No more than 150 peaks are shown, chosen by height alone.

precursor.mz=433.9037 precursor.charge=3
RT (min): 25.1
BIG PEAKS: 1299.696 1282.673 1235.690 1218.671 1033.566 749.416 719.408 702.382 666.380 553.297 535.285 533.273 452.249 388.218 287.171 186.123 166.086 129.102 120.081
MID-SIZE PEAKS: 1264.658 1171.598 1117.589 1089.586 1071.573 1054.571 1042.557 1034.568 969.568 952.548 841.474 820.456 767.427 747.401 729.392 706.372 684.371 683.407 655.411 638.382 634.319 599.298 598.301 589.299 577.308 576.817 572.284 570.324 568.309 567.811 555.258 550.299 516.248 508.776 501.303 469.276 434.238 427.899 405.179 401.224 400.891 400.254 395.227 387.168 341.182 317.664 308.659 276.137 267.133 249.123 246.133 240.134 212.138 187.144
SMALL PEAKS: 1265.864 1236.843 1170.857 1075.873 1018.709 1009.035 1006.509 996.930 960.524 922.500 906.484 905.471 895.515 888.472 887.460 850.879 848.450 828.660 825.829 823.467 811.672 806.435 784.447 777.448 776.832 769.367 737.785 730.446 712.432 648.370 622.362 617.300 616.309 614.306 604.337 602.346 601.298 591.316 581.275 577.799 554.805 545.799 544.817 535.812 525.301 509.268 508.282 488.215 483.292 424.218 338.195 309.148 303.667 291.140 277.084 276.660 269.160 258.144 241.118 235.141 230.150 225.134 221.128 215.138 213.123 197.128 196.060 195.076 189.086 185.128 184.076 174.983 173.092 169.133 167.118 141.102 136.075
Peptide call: KEM[Oxidation]KTITGKTF
Certainty: almost certain, 99%
Calculated mass: 1298.6904 Da
Error: -0.9 ppm
Bond coverage: 10 of 10
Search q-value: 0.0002
From protein: Actin-related protein 2/3 complex subunit 2 (ARPC2, O15144)
Residues: 287-297
Precursor neutral mass: 1298.689 Da
Annotated peaks: y1 +F (166.086), y2 +T (267.133), y3 +K (395.227), y4 +G (452.249), y5 +T (553.297), y6 +I (666.380), y7 +T (767.427), y8 +K (895.515), y9 +M[Oxidation] (1042.557), y10 +E (1171.598), b2 +KE (258.144), b3 +M[Oxidation] (405.179), b4 +K (533.273), b5 +T (634.319), b5^2+ (317.664), b6 +I (747.401), b7 +T (848.450), b8 +G (905.471), b9 +K (1033.566), b10^2+ +T (567.811), y2-H2O (249.123), y4-H2O (434.238), y5-H2O (535.285), y6-H2O (648.370), y7-H2O (749.416), b2-H2O (240.134), b2-NH3 (241.118), b3-CH4SO (341.182), b3-H2O (387.168), b4-CH4SO (469.276), b4-NH3 (516.248), b5-CH4SO (570.324), b5-H2O (616.309), b5-NH3 (617.300), b5-H2O^2+ (308.659), b5-NH3^2+ (309.148), b6-CH4SO (683.407), b6-H2O (729.392), b8-CH4SO (841.474), b8-H2O (887.460), b9-CH4SO (969.568), b9-H2O^2+ (508.282), b9-NH3^2+ (508.776), b10-NH3 (1117.589), a2 (230.150), a6 (719.408), a7 (820.456), p-H2O^3+ (427.899), p (1299.696), internal GK (186.123), internal TI-CO (187.144), internal TI-H2O (197.128), internal TI (215.138), internal TGK-H2O (269.160), internal M[Oxidation]K (276.137), internal EM[Oxidation] (277.084), internal TGK (287.171), internal TGKT (388.218), internal ITGK (400.254), Imm-F (120.081), b9 isotope (1034.568)

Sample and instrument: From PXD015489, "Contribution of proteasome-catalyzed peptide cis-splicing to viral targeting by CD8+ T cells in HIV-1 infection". Species: Homo sapiens. The sample: strain: C8166; material: T cell line cells; treatment: HIV-1 IIIB infection; extract: HLA class I-bound peptides (W6/32 immunoprecipitation). Which protease was used? None; the peptides were measured undigested. The instrument was Orbitrap Fusion Lumos.